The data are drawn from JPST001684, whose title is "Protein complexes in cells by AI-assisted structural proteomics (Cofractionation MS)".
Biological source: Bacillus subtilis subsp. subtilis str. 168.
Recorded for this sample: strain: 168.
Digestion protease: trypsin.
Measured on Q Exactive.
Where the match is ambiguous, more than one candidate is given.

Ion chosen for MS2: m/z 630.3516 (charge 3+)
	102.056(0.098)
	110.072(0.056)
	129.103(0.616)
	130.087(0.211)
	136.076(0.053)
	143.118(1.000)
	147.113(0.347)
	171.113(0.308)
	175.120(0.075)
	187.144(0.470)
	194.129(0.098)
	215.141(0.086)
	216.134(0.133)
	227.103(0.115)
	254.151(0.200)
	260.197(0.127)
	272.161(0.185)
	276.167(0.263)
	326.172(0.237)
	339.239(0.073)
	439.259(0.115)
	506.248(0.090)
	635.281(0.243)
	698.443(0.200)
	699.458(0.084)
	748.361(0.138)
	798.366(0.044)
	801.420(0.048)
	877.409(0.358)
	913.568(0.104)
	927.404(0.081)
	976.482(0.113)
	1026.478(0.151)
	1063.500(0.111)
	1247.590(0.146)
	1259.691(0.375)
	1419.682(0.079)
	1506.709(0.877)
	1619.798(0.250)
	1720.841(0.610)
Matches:
  REGYELQ(+0.98)VSKPEVIIK, near certain, 99%
Modified residues: deamidation on Q7; Elemental formula: C85H141N21O27; Calculated monoisotopic mass: 1888.0306 Da; Explained intensity: 39%; Cleavages seen: 9 of 15; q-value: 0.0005; Taxon: Bacillus subtilis; Neutral mass: 1888.033 Da; Residues the ladder does not order: R1-E5, P11-V13
Ion assignments: [(102.06, "immonium E"), (129.10, "y1-H2O"), (130.09, "y1-NH3"), (136.08, "immonium Y"), (147.11, "y1"), (187.14, "y3++"), (260.20, "y2"), (326.17, "PEV internal"), (439.26, "PEVI internal"), (635.28, "b5"), (698.44, "y6"), (748.36, "b6"), (877.41, "b7"), (913.57, "y8"), (976.48, "b8"), (1063.50, "b9")]